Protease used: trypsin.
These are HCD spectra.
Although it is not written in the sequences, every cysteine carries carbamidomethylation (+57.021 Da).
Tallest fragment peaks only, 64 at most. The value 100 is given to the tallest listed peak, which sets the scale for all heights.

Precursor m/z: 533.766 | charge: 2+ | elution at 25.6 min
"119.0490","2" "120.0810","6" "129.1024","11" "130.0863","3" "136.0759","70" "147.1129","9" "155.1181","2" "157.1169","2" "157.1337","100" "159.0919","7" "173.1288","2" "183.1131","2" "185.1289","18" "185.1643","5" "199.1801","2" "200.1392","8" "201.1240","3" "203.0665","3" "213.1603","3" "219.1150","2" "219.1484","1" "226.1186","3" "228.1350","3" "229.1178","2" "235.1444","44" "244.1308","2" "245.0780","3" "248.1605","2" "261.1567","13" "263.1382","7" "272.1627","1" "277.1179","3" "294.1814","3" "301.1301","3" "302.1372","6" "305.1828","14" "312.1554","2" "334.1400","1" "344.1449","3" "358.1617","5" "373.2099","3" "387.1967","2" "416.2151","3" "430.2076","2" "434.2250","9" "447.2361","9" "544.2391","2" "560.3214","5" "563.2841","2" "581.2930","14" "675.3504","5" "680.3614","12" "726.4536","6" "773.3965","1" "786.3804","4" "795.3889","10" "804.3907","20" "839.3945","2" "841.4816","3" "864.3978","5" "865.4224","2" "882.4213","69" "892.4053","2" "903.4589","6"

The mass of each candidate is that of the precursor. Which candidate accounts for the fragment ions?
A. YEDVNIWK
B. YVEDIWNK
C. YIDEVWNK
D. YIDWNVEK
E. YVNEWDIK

Best fit: B

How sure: confident
Annotation:
y1-18: 129.1024
y1-17: 130.0863
immonium Y: 136.0759
y1: 147.1129
immonium W: 159.0919
a2: 235.1444
y2-17: 244.1308
y2: 261.1567
b2: 263.1382
internal VED: 344.1449
internal EDI: 358.1617
y3-17: 430.2076
y3: 447.2361
internal EDIW: 544.2391
y4: 560.3214
y5: 675.3504
y6-18: 786.3804
y6: 804.3907
y7: 903.4589
Apparently also in the isolation window: AISDVFEGTK, charge 2, m/z 533.78; its peaks: b2 185.1289, y2 248.1605, b3 272.1627, y3 305.1828, y4 434.2250, y5 581.2930, y6 680.3614, y7 795.3889, y8 882.4213